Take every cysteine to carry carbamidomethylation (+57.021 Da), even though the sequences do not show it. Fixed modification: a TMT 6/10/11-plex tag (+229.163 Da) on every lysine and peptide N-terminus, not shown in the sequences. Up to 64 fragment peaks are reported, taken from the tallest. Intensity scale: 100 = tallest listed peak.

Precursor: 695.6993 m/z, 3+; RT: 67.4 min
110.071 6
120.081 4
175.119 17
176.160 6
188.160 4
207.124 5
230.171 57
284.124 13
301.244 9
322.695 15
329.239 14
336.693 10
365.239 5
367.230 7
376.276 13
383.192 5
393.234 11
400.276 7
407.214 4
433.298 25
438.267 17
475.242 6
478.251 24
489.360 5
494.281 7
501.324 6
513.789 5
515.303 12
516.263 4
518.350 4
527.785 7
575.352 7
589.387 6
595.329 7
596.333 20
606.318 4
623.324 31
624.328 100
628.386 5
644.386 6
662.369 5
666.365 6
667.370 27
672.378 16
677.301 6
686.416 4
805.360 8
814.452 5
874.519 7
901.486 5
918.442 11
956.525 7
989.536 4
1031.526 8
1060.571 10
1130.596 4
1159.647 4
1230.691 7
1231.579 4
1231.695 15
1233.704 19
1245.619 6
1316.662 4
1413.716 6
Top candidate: HAPHPADVLLQSDWNR - 0.99
Mods: only the fixed ones | Chemical formula: C90[13C]4H142N27[15N]O26 | Share of listed intensity explained: 35% | Precursor neutral mass: 2084.076 Da | Order not fixed by the main ion series: P3-H4, S12-D13, W14-N15
Ions assigned: 175.119 = y1, 475.242 = y3, 677.301 = y5, 805.360 = y6, 918.442 = y7, 1031.526 = y8, 516.263 = y8^2+, 1130.596 = y9, 1245.619 = y10, 1316.662 = y11, 1413.716 = y12, 367.230 = b1, 438.267 = b2, 672.378 = b4, 336.693 = b4^2+, 478.251 = b7^2+, 527.785 = b8^2+, 644.386 = a4, 284.124 = int(PAD), 383.192 = int(PADV), 110.071 = Imm-H, 230.171 = tag ion
Likely interfering peptide: VADLVNDGK, charge 2, m/z 694.91; its peaks: 376.276 = y1, 400.276 = b2, 433.298 = y2, 515.303 = b3, 628.386 = b4, 662.369 = y4, 874.519 = y6, 956.525 = b7, 989.536 = y7, 1060.571 = y8

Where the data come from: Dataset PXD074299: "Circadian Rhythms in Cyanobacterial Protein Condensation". The biological material was derived from Synechococcus elongatus PCC 7942 = FACHB-805. Proteins were digested with trypsin. The instrument in this experiment was Orbitrap Fusion Lumos; ions were fragmented by HCD.